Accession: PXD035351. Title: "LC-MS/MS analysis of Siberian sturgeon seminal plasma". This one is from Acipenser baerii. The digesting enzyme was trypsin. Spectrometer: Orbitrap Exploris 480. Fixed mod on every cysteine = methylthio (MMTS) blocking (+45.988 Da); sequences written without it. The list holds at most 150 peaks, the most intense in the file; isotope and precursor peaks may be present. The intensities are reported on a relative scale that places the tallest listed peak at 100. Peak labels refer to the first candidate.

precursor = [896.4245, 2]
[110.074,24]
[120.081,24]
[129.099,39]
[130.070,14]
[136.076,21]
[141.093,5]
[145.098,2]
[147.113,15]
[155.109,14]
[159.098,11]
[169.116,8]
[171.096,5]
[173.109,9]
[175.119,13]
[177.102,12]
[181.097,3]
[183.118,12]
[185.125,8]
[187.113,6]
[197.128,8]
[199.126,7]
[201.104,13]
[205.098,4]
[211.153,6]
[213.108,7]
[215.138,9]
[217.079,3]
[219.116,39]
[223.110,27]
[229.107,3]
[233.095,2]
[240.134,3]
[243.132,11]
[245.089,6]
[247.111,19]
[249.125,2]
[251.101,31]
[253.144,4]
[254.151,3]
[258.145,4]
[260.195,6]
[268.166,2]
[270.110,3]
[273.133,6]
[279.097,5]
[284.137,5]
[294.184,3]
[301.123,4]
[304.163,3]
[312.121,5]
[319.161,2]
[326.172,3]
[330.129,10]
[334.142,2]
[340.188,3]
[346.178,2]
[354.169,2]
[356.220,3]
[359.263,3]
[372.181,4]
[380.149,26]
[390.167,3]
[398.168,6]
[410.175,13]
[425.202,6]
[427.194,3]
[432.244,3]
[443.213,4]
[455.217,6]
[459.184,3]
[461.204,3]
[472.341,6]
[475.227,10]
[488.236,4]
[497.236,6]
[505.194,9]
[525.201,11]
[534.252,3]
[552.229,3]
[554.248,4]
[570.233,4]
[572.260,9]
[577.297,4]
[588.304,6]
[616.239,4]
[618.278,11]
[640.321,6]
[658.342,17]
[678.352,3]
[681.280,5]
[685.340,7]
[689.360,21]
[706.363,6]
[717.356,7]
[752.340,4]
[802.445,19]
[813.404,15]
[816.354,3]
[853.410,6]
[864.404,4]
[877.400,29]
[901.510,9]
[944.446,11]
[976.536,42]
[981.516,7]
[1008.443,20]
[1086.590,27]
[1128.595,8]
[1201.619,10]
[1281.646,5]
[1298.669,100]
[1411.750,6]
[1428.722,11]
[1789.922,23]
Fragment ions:
y1 +K	147.113
y2 +L	260.195
y3 +V	359.263
y8	976.536
b2 +M[+15.9949]V	247.111
b3 +Y	410.175
b4 +D	525.201
y9-H2O	1086.590
b3-CH4SO	346.178
b4-CH4SO	461.204
a2	219.116
imm(Y)	136.076
Likeliest peptide: M[+15.9949]VYDYQPEYDLVLK [near certain, 99%]
Monoisotopic mass: 1790.8437 Da
Bond coverage: 7 of 13
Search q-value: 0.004
Measured neutral mass: 1790.834 Da
Specificity: one end was not made by the enzyme